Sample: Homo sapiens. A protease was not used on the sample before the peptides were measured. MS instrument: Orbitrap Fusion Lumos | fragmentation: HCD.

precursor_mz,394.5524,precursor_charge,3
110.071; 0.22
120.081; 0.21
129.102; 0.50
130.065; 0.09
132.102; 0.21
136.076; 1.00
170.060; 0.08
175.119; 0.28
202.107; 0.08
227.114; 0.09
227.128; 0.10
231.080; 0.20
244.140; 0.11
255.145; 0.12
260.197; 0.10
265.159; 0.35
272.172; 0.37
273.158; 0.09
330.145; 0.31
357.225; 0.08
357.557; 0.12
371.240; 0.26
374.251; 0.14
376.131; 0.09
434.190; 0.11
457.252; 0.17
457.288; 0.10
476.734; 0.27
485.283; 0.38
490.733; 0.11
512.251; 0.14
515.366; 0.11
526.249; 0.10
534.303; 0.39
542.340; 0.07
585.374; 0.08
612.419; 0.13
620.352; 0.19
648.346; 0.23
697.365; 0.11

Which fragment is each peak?
ion	m/z
y1	175.119
y2	272.172
y3	371.240
y4	534.303
y5	697.365
b2	244.140
b3	357.225
b4	485.283
b5	648.346
y2-17	255.145
b2-17	227.114
a4	457.288
a5	620.352
Imm-Y	136.076

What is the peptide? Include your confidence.
SRLQYYVPR
Probability correct: 0.99

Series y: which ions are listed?
y1, y2, y3, y4 and y5.

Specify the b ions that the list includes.
b2, b3, b4 and b5.

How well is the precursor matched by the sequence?
With a calculated m/z of 394.5524, the error comes to +0.1 ppm.

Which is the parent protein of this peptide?
Ubiquitin carboxyl-terminal hydrolase 9X (USP9X, Q93008), residues 1657 to 1665.